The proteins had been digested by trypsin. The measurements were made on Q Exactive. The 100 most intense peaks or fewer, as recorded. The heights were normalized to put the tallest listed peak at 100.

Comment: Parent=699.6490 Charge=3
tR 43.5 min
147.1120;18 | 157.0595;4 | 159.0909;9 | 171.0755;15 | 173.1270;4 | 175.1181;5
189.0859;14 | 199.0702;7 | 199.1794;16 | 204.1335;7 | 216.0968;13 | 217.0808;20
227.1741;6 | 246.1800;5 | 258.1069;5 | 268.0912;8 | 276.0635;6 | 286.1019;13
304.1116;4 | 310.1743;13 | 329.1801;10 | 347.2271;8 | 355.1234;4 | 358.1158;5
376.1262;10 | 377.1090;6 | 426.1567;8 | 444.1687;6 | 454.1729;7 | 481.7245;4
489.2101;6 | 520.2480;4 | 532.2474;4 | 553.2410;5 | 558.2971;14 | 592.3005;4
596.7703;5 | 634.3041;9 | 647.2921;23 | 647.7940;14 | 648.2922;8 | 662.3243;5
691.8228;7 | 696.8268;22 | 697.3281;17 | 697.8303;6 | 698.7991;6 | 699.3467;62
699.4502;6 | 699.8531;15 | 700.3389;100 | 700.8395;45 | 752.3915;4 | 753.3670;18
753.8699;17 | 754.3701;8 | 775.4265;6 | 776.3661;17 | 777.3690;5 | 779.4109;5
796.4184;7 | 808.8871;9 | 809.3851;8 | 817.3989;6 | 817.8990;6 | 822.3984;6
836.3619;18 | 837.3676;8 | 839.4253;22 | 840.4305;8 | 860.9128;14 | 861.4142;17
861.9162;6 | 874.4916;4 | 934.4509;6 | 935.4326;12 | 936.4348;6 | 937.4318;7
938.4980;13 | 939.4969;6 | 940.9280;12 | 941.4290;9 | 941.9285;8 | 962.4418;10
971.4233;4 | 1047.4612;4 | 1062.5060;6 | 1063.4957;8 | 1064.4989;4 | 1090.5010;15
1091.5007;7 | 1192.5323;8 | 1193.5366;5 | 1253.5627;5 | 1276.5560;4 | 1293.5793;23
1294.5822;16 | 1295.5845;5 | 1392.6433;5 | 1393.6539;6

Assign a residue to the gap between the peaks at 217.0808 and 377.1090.
The residue matching the gap of 160.0282 is cysteine (C) with carbamidomethylation, residue mass 160.0306.

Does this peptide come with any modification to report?
Yes. Modification(s): carbamidomethylation on C3 and carbamidomethylation on C15.

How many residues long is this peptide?
Residue count: 18.

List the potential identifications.
TDC[+57.0215]SQLVTEQVSDRC[+57.0215]NGK
Reliability: 0.99

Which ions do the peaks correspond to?
* 147.11 = y1
* 189.09 = a2
* 199.07 = b2-H2O
* 204.13 = y2
* 217.08 = b2
* 329.18 = int. SQL
* 358.12 = int. C[+57.0215]SQ-H2O
* 376.13 = int. C[+57.0215]SQ
* 377.11 = b3
* 489.21 = int. C[+57.0215]SQL
* 532.25 = y9²⁺
* 596.77 = y10²⁺
* 634.30 = y5
* 647.29 = y11²⁺
* 647.79 = y11²⁺+i
* 648.29 = y11²⁺+2i
* 696.83 = y12²⁺
* 697.33 = y12²⁺+i
* 697.83 = y12²⁺+2i
* 753.37 = y13²⁺
* 753.87 = y13²⁺+i
* 754.37 = y13²⁺+2i
* 808.89 = y14-NH3²⁺
* 809.39 = y14-NH3²⁺+i
* 817.40 = y14²⁺
* 817.90 = y14²⁺+i
* 836.36 = y7
* 837.37 = y7+i
* 860.91 = y15²⁺
* 861.41 = y15²⁺+i
* 861.92 = y15²⁺+2i
* 935.43 = y8
* 936.43 = y8+i
* 937.43 = y8+2i
* 940.93 = y16²⁺
* 941.43 = y16²⁺+i
* 941.93 = y16²⁺+2i
* 1063.50 = y9
* 1064.50 = y9+i
* 1192.53 = y10
* 1193.54 = y10+i
* 1276.56 = y11-NH3
* 1293.58 = y11
* 1294.58 = y11+i
* 1295.58 = y11+2i
* 1392.64 = y12
* 1393.65 = y12+i

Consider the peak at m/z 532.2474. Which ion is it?
m/z 532.2474 is y9²⁺: the last 9 residues (QVSDRCNGK), charge 2+.

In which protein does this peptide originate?
SUEL-type lectin domain-containing protein (LOC115584335, A0A671U3B8), residues 191 to 208.